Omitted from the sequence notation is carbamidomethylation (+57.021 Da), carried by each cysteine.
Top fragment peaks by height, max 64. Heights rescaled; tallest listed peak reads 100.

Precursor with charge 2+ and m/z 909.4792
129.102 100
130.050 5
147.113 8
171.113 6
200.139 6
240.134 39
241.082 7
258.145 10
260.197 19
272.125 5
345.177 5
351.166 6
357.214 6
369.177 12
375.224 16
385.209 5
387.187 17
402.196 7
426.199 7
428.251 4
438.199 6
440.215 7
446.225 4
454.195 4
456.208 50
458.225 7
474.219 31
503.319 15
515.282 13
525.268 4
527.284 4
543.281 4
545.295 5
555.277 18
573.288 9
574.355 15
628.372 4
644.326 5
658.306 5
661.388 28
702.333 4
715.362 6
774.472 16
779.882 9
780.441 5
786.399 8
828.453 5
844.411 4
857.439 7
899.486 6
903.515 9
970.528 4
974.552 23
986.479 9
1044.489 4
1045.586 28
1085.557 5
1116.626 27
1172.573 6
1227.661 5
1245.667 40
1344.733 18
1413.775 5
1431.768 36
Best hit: (+42.01)-SEKSVEAAAELSAKDLK [very strong]
Chemical formula: C77H132N20O30
Monoisotopic mass: 1816.9418 Da
Backbone bonds with an ion: 16 of 16
Protein: Parathymosin (PTMS, P20962)
Organism: Homo sapiens
Residues the ladder does not order: none
Ion assignments:
129.102,y1-H2O
130.050,b1
147.113,y1
200.139,int. AK
240.134,int. EK-H2O
241.082,b2-H2O
258.145,int. EK
260.197,y2
272.125,int. EAA
345.177,int. EKS
357.214,y3-H2O
369.177,b3-H2O
375.224,y3
385.209,int. AAEL
387.187,b3
402.196,int. SAKD
428.251,int. AKDL
446.225,a4
456.208,b4-H2O
458.225,b9 2+
474.219,b4
503.319,y4
545.295,a5
555.277,b5-H2O
573.288,b5
574.355,y5
661.388,y6
702.333,b6
774.472,y7
779.882,b15 2+
780.441,y15 2+
844.411,b8
903.515,y8
974.552,y9
1044.489,b10
1045.586,y10
1116.626,y11
1227.661,y12-H2O
1245.667,y12
1344.733,y13
1431.768,y14

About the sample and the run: The origin of the sample is Homo sapiens. Sample details: clinical group: histologically normal; time: fetal; material: ovary; extract: basic reversed-phase peptide fractionation; method: basic reversed-phase fractionation, LTQ Orbitrap Elite; fraction: 18. The proteins had been digested by trypsin. These are HCD spectra.